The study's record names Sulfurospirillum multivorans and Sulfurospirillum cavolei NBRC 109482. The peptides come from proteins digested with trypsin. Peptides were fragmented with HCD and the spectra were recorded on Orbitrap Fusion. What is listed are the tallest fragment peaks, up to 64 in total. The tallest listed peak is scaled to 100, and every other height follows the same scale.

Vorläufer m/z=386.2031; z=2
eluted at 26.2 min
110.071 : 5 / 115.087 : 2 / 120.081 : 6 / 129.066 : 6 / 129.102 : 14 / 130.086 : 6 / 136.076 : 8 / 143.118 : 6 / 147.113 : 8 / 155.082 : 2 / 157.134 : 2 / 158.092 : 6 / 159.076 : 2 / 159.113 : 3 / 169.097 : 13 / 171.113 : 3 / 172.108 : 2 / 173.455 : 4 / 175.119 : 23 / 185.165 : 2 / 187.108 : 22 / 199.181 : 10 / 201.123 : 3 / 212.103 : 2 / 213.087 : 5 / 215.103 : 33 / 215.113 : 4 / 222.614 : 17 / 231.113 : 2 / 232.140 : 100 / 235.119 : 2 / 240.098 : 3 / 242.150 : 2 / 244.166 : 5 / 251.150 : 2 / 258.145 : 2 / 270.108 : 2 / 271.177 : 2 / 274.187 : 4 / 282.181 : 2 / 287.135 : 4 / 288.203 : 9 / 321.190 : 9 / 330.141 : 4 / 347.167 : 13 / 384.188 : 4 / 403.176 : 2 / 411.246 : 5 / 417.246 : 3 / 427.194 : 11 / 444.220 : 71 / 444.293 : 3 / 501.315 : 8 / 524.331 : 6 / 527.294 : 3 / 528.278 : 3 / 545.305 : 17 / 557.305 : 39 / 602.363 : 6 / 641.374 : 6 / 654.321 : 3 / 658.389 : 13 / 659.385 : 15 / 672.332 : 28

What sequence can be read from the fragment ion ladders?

The precursor is at m/z 386.2031, its charge is 2+, and its neutral mass is 770.392 Da.

Series: y; read from: C-terminus; start: water plus a proton (19.018):
y1 175.119: +156.101 = R
y2 232.140: +57.021 = G
y3 347.167: +115.027 = D
y4 444.220: +97.053 = P
y5 557.305: +113.085 = L/I
y6 672.332: +115.027 = D
From the last y ion to the intact peptide (MH+): 99.07 = V

The spectrum matches VDLPDGR, whose calculated mass is 770.392 Da. The masses do not tell L from I, so that choice is not read from the ladders.

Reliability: 0.99
Fragment ions:
ion	m/z
y1	175.12
y2	232.14
y3	347.17
y4	444.22
y4^2	222.61
y5	557.31
y6	672.33
b2	215.10
y1-NH3	158.09
y2-NH3	215.11
y3-NH3	330.14
y4-NH3	427.19
y6-H2O	654.32
a2	187.11
PD internal	213.09
PDG internal	270.11